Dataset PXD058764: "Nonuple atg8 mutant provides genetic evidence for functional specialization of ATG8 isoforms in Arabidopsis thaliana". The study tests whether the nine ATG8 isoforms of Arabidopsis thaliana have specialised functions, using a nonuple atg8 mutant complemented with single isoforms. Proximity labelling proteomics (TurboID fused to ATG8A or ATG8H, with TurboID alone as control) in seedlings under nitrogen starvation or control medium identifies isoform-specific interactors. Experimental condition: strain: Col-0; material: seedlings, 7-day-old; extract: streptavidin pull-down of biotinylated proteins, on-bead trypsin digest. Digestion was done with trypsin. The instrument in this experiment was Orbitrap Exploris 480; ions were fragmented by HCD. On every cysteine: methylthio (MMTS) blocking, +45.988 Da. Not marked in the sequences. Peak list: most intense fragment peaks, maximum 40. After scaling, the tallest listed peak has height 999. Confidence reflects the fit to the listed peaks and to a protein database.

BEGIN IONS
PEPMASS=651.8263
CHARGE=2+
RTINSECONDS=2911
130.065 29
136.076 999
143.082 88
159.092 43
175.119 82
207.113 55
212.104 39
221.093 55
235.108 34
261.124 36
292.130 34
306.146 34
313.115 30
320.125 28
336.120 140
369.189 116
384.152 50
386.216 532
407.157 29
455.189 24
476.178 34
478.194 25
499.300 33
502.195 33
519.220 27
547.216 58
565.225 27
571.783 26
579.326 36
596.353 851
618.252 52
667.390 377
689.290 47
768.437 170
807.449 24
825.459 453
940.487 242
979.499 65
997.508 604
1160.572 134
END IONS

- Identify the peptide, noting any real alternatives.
  AAYGN(deam)GTAPIPNR
Estimated confidence: very high

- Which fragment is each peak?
  136.08  immonium Y
596.35  y5
997.51  y10
386.22  y3
825.46  y8
667.39  y6
940.49  y9
768.44  y7
336.12  YGN(deam) internal
1160.57  y11
369.19  y3-NH3
143.08  b2
175.12  y1
979.50  y10-H2O
221.09  YG internal
207.11  AY-CO internal
618.25  b7-H2O
689.29  b8-H2O
212.10  PN internal
579.33  y5-NH3
235.11  AY internal
306.15  b3
292.13  AYG internal
499.30  y4
407.16  AYGN(deam) internal
571.78  y11-H2O²⁺
478.19  b5
807.45  y8-H2O